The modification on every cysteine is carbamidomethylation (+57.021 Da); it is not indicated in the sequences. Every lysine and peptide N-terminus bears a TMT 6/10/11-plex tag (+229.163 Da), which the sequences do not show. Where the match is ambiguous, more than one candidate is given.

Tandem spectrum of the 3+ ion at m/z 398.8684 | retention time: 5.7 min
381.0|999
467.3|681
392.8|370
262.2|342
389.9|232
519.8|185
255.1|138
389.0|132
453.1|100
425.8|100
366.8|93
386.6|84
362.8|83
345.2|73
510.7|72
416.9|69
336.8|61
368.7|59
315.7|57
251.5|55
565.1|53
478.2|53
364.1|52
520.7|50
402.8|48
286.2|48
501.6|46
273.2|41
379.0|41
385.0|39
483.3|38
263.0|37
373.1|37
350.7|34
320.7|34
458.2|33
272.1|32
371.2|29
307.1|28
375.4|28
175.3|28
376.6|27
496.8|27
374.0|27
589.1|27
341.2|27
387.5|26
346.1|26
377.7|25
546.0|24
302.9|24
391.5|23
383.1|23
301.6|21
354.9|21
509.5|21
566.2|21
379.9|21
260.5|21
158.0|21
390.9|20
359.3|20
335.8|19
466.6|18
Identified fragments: y2 at 262.2; b1 at 345.2; parent-H2O+++ at 392.8; y7++ at 425.8; b6++ at 467.3; y4 at 478.2; y5 at 565.1; y5 13C at 566.2
Proposed sequence: DRESSESR
P(correct): 0.99
Modified residues: only the fixed ones | Elemental formula: C43[13C]4H80N15[15N]O20 | Mass error: -0.5 ppm | Matched intensity: 32% | Bonds covered: 4 of 7 | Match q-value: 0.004 | Stretches of unproven order: R2-E3, S5-E6, S7-R8

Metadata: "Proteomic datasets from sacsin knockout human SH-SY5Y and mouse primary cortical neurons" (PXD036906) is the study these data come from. The analysed material came from Mus musculus. The sample was digested using trypsin. The method of fragmentation was CID. Fragment tolerance: 0.5 m/z.